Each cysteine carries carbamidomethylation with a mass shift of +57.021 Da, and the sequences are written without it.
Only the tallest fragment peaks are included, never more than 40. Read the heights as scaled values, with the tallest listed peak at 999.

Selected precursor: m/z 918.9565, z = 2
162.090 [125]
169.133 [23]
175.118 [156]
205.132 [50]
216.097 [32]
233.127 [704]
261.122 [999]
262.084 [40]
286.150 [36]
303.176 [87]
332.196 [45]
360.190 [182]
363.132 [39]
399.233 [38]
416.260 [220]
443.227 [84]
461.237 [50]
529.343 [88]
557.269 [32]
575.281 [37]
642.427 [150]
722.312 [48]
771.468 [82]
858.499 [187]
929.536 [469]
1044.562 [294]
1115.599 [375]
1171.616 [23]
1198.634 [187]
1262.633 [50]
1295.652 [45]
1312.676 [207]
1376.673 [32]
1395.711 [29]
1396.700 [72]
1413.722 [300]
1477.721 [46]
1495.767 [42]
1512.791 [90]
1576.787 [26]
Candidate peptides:
1. (+26)-YAVTNM(ox)ADASELILQR, probability 85%
Modifications: an acetaldehyde adduct on the N-terminus and oxidation on M6; Calculated mass: 1835.9087 Da; Matched intensity: 95%; Bond coverage: 14 of 15; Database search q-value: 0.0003; From protein: Beta-ketoacyl-[acyl-carrier-protein] synthase III (fabH, A5FM89); Species: Flavobacterium johnsoniae
Fragment assignments:
162.090: a1+
175.118: y1+
216.097: internal TN
233.127: a2+
261.122: b2+
262.084: internal NM(ox)
286.150: y2-NH3+
303.176: y2+
332.196: a3+
360.190: b3+
363.132: internal TNM(ox)
399.233: y3-NH3+
416.260: y3+
443.227: b4-H2O+
461.237: b4+
529.343: y4+
557.269: b5-H2O+
575.281: b5+
642.427: y5+
722.312: b6+
771.468: y6+
858.499: y7+
929.536: y8+
1044.562: y9+
1115.599: y10+
1198.634: y11-CH4SO+
1262.633: y11+
1312.676: y12-CH4SO+
1376.673: y12+
1413.722: y13-CH4SO+
1477.721: y13+
1512.791: y14-CH4SO+
1576.787: y14+

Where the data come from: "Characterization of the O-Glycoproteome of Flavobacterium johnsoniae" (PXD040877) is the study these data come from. organism=Flavobacterium johnsoniae UW101. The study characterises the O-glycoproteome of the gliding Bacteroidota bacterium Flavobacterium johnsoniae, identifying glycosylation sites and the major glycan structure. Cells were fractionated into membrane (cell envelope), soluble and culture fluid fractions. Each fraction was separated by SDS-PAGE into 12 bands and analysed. Experimental condition: strain: UW101; material: soluble fraction; extract: SDS-PAGE gel bands, trypsin digest. The digesting enzyme was trypsin. Mass spectrometer: Orbitrap Fusion Lumos.